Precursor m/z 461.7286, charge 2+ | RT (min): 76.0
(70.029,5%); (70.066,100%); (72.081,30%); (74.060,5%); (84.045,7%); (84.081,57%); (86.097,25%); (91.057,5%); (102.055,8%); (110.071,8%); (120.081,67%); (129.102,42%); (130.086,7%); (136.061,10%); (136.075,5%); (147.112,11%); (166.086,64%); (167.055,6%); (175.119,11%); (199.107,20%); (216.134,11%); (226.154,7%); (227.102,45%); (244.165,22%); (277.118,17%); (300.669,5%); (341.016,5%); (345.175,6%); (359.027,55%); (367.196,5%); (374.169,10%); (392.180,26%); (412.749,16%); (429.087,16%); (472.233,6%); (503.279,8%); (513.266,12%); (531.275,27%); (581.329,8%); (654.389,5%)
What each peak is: 166.086 y1, 392.180 y3, 216.134 b2, 345.175 b3, 531.275 b5, 277.118 y2-H2O, 374.169 y3-H2O, 199.107 b2-NH3, 513.266 b5-H2O, 503.279 a5, 227.102 internal-PE, 70.066 immonium P, 72.081 immonium V, 84.045 immonium E-H2O, 84.081 immonium K-NH3, 102.055 immonium E, 120.081 immonium F
Best match: SKESVPEF
Conf.: strong
Chemical formula: C41H63N9O15
Theoretical neutral mass: 921.4444 Da
Precursor mass error: -1.9 ppm
Observed mass: 921.443 Da
Order not fixed by the main ion series: S1-K2, S4-V5, P6-E7

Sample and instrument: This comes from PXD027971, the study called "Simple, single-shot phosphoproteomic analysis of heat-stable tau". Species in the dataset: Macaca mulatta and Rattus norvegicus. Enzyme used for proteolysis: trypsin. These spectra were measured on Q Exactive.